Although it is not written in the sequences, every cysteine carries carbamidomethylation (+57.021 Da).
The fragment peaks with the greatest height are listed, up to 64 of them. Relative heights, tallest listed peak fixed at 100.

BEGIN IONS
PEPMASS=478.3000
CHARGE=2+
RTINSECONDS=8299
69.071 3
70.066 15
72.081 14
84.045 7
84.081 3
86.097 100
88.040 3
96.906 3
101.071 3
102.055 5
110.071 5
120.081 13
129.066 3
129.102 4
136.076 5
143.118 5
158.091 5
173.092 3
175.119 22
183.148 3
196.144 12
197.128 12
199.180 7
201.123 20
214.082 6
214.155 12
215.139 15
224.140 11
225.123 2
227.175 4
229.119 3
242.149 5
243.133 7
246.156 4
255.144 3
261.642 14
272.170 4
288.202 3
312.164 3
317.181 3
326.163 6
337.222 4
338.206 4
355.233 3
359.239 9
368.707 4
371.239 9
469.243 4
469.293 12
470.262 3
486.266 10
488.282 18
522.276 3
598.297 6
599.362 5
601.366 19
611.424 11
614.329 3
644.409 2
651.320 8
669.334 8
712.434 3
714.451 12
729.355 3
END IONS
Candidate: QLLLELAR
Estimated probability: 0.95
Next best: -
Modifications: none
Formula: C43H78N12O12
Mass error: -0.8 ppm
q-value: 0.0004
Order not fixed by the main ion series: Q1-L2
Fragment annotation: imm. E-H2O 84.045, imm. L/I 86.097, a1 101.071, imm. E 102.055, y1-NH3 158.091, y1 175.119, int LL-CO 199.180, a2 214.155, int LE-CO 215.139, b2-H2O 224.140, b2-NH3 225.123, int LL 227.175, b2 242.149, int LE 243.133, y2 246.156, b3-H2O 337.222, b3-NH3 338.206, b3 355.233, y3 359.239, p-H2O++ 469.293, y4 488.282, y5 601.366, y6 714.451
Probably co-isolated: HRLDEIAEFFR, 3+, precursor 478.25. Ions: b4 522.276, y4 598.297, b5 651.320, y5 669.334

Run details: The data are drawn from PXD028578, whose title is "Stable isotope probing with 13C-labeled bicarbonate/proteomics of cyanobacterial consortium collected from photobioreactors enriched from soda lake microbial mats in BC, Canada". The sample was sourced from Phormidium sp. OSCR. The sample: material: cell pellet; treatment: 13C-bicarbonate (2% 13C); setting: stirred photobioreactor, 16:8 h light:dark. Protease used: trypsin. Recorded with HCD fragmentation (instrument: Q Exactive).